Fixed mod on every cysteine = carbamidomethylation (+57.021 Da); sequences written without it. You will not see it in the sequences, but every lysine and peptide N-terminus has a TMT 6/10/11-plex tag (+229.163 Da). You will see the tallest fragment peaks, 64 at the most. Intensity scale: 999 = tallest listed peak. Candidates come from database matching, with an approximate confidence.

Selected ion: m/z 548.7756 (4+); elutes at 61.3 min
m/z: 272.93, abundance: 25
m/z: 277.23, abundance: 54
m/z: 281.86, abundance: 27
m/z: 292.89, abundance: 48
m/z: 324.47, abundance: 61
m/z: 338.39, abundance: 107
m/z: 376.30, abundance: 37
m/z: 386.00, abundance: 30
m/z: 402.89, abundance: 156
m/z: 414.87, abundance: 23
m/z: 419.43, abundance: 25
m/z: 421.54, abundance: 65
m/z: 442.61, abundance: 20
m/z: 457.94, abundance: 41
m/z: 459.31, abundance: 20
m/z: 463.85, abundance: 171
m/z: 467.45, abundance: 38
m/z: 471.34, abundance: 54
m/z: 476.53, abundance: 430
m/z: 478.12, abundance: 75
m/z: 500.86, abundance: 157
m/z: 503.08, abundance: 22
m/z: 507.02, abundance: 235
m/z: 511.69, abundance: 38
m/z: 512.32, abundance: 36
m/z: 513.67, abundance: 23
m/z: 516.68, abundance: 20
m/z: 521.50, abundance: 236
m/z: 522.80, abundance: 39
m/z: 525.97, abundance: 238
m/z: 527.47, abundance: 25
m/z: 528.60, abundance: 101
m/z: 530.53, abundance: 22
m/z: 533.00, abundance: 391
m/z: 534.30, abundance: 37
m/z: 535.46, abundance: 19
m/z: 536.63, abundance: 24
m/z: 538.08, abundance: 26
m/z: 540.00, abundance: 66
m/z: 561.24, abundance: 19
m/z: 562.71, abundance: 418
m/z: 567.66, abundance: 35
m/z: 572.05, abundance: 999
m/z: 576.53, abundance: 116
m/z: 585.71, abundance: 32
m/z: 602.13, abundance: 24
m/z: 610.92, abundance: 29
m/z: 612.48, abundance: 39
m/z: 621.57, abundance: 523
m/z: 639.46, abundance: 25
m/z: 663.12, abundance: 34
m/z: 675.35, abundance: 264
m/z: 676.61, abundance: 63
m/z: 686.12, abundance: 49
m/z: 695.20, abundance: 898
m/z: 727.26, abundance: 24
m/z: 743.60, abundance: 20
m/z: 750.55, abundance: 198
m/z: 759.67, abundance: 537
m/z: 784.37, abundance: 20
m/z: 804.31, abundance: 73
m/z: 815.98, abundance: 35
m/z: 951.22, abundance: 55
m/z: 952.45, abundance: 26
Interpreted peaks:
y9^2: 521.50
y10^2 +T: 572.05
y11^2 +V: 621.57
y12^2 +M[Oxidation]: 695.20
y12^3: 463.85
y13^2 +E: 759.67
y13^3: 507.02
y14^2 +I: 815.98
b4: 675.35
b4^2: 338.39
b5 +E: 804.31
b5^2: 402.89
b7^2 +M[Oxidation]V: 525.97
b8^2 +T: 576.53
y13-H2O^2: 750.55
a3: 534.30
y13-H2O^3 or y13-NH3^3: 500.86
Proposed peptides:
  ATCIEM[Oxidation]VTSLAYTHHGR (0.99)
Chemical formula: C90[13C]4H151N26[15N]O29S2
Error: +0.7 ppm
Intensity explained: 64%
Bond coverage: 6 of 16
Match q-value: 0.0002
Source protein: 26S proteasome non-ATPase regulatory subunit 5 (PSMD5, Q16401)
Residues: 225-241
Species: Homo sapiens

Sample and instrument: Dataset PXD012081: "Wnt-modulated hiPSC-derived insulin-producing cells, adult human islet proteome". organism=Homo sapiens. Cleaved with trypsin. The peptide ions were fragmented by CID; the mass spectrometer was Orbitrap Fusion. Expect fragment mass errors of up to 0.5 m/z.